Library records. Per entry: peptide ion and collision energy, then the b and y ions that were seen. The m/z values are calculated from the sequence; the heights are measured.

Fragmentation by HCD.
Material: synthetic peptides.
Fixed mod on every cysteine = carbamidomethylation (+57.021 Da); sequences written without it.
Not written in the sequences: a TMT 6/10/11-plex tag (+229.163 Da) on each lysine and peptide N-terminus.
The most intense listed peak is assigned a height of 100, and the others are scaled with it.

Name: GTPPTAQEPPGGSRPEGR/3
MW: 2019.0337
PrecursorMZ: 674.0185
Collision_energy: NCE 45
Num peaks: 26
175.119 17 y1
181.095 8 y3++
232.140 37 y2
287.192 24 b1
361.183 2 y3
379.699 1 y7++
388.239 100 b2
408.210 2 y8++
456.736 27 y9++
458.236 28 y4
485.292 4 b3
505.262 45 y10++
614.337 2 y5
669.331 2 y13++
683.393 36 b5
701.369 2 y6
754.430 25 b6
758.390 2 y7
768.382 3 y15++
815.412 4 y8
816.908 4 y16++
882.488 11 b7
912.465 10 y9
1009.517 14 y10
1011.531 7 b8
1138.560 1 y11

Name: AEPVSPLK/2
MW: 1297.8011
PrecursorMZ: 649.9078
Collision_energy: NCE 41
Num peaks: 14
301.207 62 b1
376.276 55 y1
430.250 100 b2
489.360 8 y2
527.303 19 b3
586.413 87 y3
626.371 28 b4
673.445 56 y4
713.403 26 b5
772.513 6 y5
810.456 2 b6
869.566 48 y6
923.540 5 b7
998.608 5 y7

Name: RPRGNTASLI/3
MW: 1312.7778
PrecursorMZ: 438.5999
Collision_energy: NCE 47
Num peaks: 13
132.102 100 y1
193.639 5 b1++
245.186 14 y2
320.216 14 b3++
348.727 29 b4++
386.271 26 b1
405.748 38 b5++
416.238 7 y8++
456.272 69 b6++
491.791 33 b7++
535.307 10 b8++
911.537 2 b6
982.574 2 b7

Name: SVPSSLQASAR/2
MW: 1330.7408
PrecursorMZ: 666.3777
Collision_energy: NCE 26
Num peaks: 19
175.119 23 y1
246.156 3 y2
317.202 33 b1
333.188 2 y3
404.225 3 y4
416.271 100 b2
458.746 2 y9++
508.280 2 y10++
532.284 1 y5
645.368 15 y6
687.387 6 b5
800.472 8 b6
819.432 3 y8
916.485 91 y9
928.530 9 b7
999.567 7 b8
1015.553 14 y10
1086.599 5 b9
1157.636 9 b10

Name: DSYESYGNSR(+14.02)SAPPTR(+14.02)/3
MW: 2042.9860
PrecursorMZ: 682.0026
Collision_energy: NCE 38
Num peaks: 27
189.135 100 y1
242.648 8 y4++
345.197 34 b1
387.235 9 y3
432.229 14 b2
450.257 7 y8++
484.288 60 y4
535.789 5 y10++
555.325 28 y5
595.292 24 b3
617.320 3 y11++
642.357 65 y6
660.836 30 y12++
701.825 9 b10++
724.335 50 b4
725.358 26 y13++
745.341 11 b11++
780.860 53 b12++
806.889 12 y14++
811.367 49 b5
829.386 10 b13++
850.405 53 y15++
928.437 34 b15++
974.430 11 b6
1031.452 15 b7
1145.495 7 b8
1232.527 7 b9

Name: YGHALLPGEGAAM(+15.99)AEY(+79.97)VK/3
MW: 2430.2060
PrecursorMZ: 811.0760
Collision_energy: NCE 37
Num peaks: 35
294.161 77 b3++
329.679 100 b4++
376.276 92 y1
386.221 50 b5++
393.234 9 b1
424.212 2 y4++
442.763 20 b6++
450.255 13 b2
459.730 6 y5++
475.344 44 y2
491.290 1 b7++
519.800 3 b8++
533.248 3 y6++
584.322 4 b9++
587.314 40 b3
612.832 15 b10++
648.351 15 b11++
658.351 72 b4
683.869 7 b12++
718.374 37 y3
757.387 2 b13++
771.435 92 b5
774.354 7 y12++
847.416 13 y4
884.519 91 b6
918.453 44 y5
1038.593 3 b8
1065.489 5 y6
1136.526 4 y7
1167.636 2 b9
1224.657 1 b10
1264.585 2 y9
1295.695 4 b11
1366.732 2 b12
1547.701 1 y12